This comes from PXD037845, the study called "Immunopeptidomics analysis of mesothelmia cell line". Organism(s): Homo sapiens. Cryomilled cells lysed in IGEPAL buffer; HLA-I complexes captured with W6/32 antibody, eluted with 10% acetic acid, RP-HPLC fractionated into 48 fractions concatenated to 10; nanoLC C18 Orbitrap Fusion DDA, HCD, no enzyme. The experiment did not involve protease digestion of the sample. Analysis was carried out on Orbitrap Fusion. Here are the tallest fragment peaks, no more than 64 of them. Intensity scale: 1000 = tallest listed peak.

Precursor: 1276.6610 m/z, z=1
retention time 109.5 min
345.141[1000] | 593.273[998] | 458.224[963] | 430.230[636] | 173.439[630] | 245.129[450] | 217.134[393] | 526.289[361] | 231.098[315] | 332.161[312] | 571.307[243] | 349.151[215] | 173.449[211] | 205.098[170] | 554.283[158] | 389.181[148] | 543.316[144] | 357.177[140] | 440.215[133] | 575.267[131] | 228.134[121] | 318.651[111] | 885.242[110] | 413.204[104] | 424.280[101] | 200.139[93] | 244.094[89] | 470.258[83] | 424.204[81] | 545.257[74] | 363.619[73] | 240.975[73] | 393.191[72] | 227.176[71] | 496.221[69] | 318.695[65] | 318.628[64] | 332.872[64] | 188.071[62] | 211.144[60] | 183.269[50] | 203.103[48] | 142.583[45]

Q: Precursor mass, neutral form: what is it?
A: It is 1275.654 Da, since (m/z − 1.00728) × 1 gives that value.

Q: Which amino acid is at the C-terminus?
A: Tryptophan, written W.

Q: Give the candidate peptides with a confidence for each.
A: {"TENIIIPFSGW": "firm"}

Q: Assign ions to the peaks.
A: 200.139 internal-NI-CO | 203.103 a2 | 205.098 y1 | 211.144 internal-IP | 217.134 internal-PF-CO | 227.176 internal-II | 228.134 internal-NI | 231.098 b2 | 244.094 internal-EN | 245.129 internal-PF | 332.161 internal-PFS | 345.141 b3 | 349.151 y3 | 357.177 internal-ENI | 389.181 internal-PFSG | 430.230 a4 | 458.224 b4 | 496.221 y4 | 543.316 a5 | 554.283 b5-NH3 | 571.307 b5 | 575.267 y5-H2O | 593.273 y5

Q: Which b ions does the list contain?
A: b2, b3, b4 and b5.

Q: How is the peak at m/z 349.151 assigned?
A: m/z 349.151 corresponds to y3, i.e. the last 3 residues (SGW), charge 1+.

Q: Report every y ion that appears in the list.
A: y1, y3, y4 and y5.